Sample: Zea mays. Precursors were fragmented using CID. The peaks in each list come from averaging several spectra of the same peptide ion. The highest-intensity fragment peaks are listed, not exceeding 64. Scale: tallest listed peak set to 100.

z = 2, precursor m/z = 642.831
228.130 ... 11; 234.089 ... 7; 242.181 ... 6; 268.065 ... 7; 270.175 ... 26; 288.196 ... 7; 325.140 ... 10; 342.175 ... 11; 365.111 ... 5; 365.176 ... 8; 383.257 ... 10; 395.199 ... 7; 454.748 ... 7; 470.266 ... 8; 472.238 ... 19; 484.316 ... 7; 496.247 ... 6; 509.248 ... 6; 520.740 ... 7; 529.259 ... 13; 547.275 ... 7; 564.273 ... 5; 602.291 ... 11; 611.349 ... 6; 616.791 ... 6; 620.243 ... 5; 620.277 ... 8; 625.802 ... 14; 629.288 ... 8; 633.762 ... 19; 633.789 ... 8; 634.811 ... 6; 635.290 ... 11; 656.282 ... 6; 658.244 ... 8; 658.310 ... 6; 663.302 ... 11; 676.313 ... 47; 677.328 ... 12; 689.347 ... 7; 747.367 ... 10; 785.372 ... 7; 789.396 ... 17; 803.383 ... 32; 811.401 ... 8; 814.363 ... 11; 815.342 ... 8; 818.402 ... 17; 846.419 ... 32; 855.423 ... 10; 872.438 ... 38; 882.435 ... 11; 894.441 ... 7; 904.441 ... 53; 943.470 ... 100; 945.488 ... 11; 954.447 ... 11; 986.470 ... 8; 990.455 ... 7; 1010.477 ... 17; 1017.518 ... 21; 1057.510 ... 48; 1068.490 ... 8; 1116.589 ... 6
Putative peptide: NINPGIEGSDLR
How sure: firm, 99%
Next best: none
PTMs: none | Intensity explained: 40% | Bonds covered: 7 of 11 | Order not fixed by the main ion series: N1-I2, G8-D10, L11-R12
What each peak is: b2 228.13; y2 288.20; b3-NH3 325.14; b3 342.18; y7++ 395.20; y9++ 472.24; b5 496.25; y10-NH3++ 520.74; y10++ 529.26; y5 547.28; y6-H2O 658.31; y6 676.31; y6 isotope 677.33; y7 789.40; y8 846.42; y9 943.47; y10 1057.51